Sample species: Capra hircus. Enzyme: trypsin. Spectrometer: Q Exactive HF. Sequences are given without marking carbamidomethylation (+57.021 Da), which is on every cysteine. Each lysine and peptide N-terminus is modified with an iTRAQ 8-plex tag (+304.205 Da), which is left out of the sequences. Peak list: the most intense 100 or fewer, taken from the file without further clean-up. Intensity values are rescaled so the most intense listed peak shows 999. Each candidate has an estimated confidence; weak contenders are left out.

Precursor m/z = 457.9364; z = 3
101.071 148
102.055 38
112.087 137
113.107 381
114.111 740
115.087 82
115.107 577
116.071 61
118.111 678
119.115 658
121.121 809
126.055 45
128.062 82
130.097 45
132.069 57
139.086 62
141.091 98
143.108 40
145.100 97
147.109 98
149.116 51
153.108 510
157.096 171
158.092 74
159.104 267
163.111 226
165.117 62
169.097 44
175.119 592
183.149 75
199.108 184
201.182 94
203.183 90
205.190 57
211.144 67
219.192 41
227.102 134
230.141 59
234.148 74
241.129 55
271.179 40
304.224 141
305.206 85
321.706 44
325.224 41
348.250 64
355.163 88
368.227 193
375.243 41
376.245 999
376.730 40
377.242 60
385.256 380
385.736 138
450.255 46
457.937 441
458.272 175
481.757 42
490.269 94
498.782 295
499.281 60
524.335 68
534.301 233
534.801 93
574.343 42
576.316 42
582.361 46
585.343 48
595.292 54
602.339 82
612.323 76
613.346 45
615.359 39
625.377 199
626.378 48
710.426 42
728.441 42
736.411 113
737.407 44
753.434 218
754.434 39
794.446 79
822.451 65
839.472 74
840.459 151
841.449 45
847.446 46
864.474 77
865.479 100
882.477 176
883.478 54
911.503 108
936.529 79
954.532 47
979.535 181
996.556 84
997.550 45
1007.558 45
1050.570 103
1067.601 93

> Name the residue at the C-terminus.
R, arginine.

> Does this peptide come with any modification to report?
None to report.

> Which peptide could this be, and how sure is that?
APEQTRPLR - 0.99

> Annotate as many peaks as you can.
101.07 -> Imm-Q; 102.06 -> Imm-E; 112.09 -> Imm-R-NH3; 113.11 -> tag reporter; 114.11 -> tag reporter; 115.11 -> tag reporter; 118.11 -> tag reporter; 119.12 -> tag reporter; 121.12 -> tag reporter; 158.09 -> y1-NH3; 175.12 -> y1; 183.15 -> int. PL-CO; 199.11 -> int. PE-CO; 211.14 -> int. PL; 227.10 -> int. PE; 271.18 -> y4(2+); 321.71 -> y5(2+); 348.25 -> a1; 355.16 -> int. PEQ; 368.23 -> y3-NH3; 376.25 -> b1; 376.73 -> y6-H2O(2+); 385.26 -> y3; 385.74 -> y6(2+); 450.26 -> y7(2+); 457.94 -> precursor(3+); 458.27 -> precursor(3+) isotope; 490.27 -> y8-NH3(2+); 498.78 -> y8(2+); 499.28 -> y8(2+) isotope; 524.34 -> y4-NH3; 574.34 -> a3; 602.34 -> b3; 625.38 -> y5-NH3; 626.38 -> y5-NH3 isotope; 753.43 -> y6-NH3; 754.43 -> y6-NH3 isotope; 882.48 -> y7-NH3; 883.48 -> y7-NH3 isotope; 979.54 -> y8-NH3; 996.56 -> y8; 997.55 -> y8 isotope

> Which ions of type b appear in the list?
b1 and b3.